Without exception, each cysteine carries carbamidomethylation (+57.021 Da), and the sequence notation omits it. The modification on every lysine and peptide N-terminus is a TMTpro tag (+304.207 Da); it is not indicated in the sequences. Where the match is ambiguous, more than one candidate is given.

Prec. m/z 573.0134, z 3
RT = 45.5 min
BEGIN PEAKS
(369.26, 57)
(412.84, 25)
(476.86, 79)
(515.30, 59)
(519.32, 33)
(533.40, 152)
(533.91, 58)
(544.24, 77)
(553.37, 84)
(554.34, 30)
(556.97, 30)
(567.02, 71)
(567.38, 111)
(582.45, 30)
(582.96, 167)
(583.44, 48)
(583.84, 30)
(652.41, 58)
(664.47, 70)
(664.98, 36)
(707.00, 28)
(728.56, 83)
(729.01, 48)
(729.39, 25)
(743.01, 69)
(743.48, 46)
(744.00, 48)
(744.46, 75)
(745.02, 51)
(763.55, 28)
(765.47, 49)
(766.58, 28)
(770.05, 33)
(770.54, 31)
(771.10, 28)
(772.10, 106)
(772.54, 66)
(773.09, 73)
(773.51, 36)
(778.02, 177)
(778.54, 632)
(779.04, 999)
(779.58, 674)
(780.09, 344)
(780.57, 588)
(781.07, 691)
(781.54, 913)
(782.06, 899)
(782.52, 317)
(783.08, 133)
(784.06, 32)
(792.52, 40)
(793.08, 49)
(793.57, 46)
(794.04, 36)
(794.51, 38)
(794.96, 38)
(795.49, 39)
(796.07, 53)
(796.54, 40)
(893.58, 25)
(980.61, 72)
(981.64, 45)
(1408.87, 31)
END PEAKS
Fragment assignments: 553.37 (y4) | 652.41 (y5 +V) | 765.47 (y6 +L) | 893.58 (y7 +Q) | 980.61 (y8 +S) | 369.26 (b1^2+ +K) | 533.40 (b4^2+ +SQL) | 582.96 (b5^2+ +V) | 664.47 (b6^2+ +Y) | 728.56 (b7^2+ +Q) | 772.10 (b8^2+ +S) | 796.54 (a2) | 567.38 (parent-H2O^3+) | 554.34 (y4 13C) | 766.58 (y6 13C) | 981.64 (y8 13C)
ID: KSQLVYQSR (very likely, 90%)
Elemental formula: C64[13C]14H131N17[15N]4O21 | Calculated monoisotopic mass: 1716.0179 Da | Error: +0.2 ppm | Share of listed intensity explained: 13% | Cleavages seen: 8 of 8 | Observed mass: 1716.018 Da | Residues the ladder does not order: none

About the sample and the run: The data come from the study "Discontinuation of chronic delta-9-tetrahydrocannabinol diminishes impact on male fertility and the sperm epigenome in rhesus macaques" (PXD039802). The sample originates from Macaca mulatta. Adult male rhesus macaques consumed daily THC edibles with stepwise dose increases, then stopped THC; each animal served as its own control. Seminal fluid was sampled before THC, at moderate and heavy THC doses, and after discontinuation, and compared by TMT quantitative proteomics. Conditions of this sample: run type: fraction series; material: seminal fluid; mixed conditions: pre-THC, moderate THC, heavy THC and post-discontinuation samples plus pooled reference. Proteolytic enzyme: trypsin. MS used: Orbitrap Fusion. Fragment m/z values are accurate only to about 0.5.